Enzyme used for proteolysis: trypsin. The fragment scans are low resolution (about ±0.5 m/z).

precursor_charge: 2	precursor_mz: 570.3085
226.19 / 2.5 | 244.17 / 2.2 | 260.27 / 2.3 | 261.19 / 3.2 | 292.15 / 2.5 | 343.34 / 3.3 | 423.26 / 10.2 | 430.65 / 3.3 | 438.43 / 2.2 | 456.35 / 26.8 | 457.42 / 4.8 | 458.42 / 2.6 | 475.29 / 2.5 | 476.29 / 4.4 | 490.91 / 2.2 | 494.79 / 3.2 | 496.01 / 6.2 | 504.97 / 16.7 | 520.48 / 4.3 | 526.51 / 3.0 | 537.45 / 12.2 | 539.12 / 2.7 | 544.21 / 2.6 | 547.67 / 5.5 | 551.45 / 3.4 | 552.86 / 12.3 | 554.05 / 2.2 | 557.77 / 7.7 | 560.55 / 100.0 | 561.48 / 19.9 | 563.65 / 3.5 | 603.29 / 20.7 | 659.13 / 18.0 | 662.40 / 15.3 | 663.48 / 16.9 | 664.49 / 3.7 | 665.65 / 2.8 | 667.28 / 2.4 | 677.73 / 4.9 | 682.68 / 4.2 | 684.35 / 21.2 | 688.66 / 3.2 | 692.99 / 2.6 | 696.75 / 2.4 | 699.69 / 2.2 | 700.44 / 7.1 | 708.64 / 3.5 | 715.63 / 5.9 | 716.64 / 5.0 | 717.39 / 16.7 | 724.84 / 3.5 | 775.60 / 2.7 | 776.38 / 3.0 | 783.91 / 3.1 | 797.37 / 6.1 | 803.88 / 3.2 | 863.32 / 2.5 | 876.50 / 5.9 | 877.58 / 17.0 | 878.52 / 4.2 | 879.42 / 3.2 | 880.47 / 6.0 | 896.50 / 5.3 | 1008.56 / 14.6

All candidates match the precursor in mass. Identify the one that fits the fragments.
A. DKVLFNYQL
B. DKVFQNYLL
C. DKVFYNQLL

It's A: DKVLFNYQL.

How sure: 99%
Fragment matches: 226.19 [b2-H2O] | 244.17 [b2] | 260.27 [y2] | 343.34 [b3] | 423.26 [y3] | 456.35 [b4] | 457.42 [b4 iso1] | 504.97 [b8(2+)] | 537.45 [y4] | 603.29 [b5] | 667.28 [y5-NH3] | 684.35 [y5] | 700.44 [b6-NH3] | 717.39 [b6] | 797.37 [y6] | 880.47 [b7] | 896.50 [y7] | 1008.56 [b8]